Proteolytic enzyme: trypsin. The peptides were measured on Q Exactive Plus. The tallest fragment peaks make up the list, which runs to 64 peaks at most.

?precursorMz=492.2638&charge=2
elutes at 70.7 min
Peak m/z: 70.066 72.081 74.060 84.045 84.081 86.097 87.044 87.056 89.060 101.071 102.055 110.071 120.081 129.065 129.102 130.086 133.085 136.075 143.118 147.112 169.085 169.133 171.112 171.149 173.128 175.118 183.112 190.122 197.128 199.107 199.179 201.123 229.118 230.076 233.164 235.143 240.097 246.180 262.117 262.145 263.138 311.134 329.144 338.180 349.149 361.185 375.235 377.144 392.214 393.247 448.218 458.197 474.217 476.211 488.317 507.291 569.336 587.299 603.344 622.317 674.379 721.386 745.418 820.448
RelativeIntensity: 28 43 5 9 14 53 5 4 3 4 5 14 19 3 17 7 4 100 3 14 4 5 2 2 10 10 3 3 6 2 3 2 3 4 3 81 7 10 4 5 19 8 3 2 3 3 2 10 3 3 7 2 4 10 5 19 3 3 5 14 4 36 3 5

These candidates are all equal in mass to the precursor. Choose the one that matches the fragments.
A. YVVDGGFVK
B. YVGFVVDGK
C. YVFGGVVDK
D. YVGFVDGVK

Answer: A, YVVDGGFVK. Totals of matched b and y ions: 8 for A, 4 for B, 5 for C and 5 for D.

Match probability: 99%
Ion assignments:
* 72.081 = imm(V)
* 84.081 = imm(K-NH3)
* 120.081 = imm(F)
* 129.102 = y1-H2O
* 130.086 = y1-NH3
* 136.075 = imm(Y)
* 147.112 = y1
* 230.076 = DGG internal
* 235.143 = a2
* 246.180 = y2
* 262.117 = GGF internal
* 263.138 = b2
* 329.144 = VDGG internal
* 361.185 = GGFV internal
* 375.235 = y3-H2O
* 377.144 = DGGF internal
* 393.247 = y3
* 507.291 = y5
* 622.317 = y6
* 721.386 = y7
* 820.448 = y8